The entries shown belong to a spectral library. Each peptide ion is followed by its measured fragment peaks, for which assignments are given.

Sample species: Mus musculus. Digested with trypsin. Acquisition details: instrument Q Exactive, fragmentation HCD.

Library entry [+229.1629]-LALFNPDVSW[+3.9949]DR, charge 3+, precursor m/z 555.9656
• 120.081 [100] <immonium F>
• 414.292 [93] <b2>
• 527.376 [77] <b3>
• 175.119 [39] <y1>
• 213.087 [37] <internal-PD>
• 343.254 [34] <b1>
• 666.321 [31] <y5>
• 567.253 [26] <y4>
• 230.170 [23] <cleaved tag>
• 674.444 [19] <b4>
• 781.348 [14] <y6>
• 185.092 [14] <internal-PD-28>
• 499.381 [13] <a3>
• 315.260 [12] <a1>
• 386.297 [10] <a2>
• 788.486 [10] <b5>
• 293.077 [8]
• 463.194 [7] <y3-17>
• 646.449 [7] <a4>
• 878.401 [7] <y7>
• 262.119 [6] <internal-FN>
• 480.220 [6] <y3>
• 174.055 [6]
• 158.092 [5] <y1-17>
• 428.157 [4]
• 290.146 [4] <y2>
• 167.082 [4]
• 146.060 [4]
• 195.077 [4]
• 439.704 [4] <y7^2+>
• 103.055 [4]
• 116.071 [4]
• 187.108 [3] <internal-VS>
• 112.087 [3] <immonium R-17>
• 273.120 [3] <y2-17>
• 217.098 [3]
• 271.071 [3]
• 266.150 [3]
• 139.087 [3]
• 743.465 [3]
• 278.114 [3] <internal-SW[+3.9949]>
• 648.311 [3] <y5-18>
• 413.285 [3]
• 691.472 [2]
• 763.338 [2] <y6-18>
• 312.156 [2] <internal-PDV>
• 860.392 [2] <y7-18>
• 526.375 [2]
• 141.102 [2]
• 492.275 [2]
• 760.490 [2] <a5>
• 310.104 [2]
• 212.103 [2] <internal-NP>
• 549.241 [2] <y4-18>
• 185.056 [2]
• 272.172 [2]
• 158.056 [2]
• 163.087 [2]
• 342.269 [2]
• 342.254 [2]
• 176.160 [1]
• 105.066 [1]
• 157.108 [1] <y1-18>
• 550.226 [1] <y4-17>
Confidence in the match: probable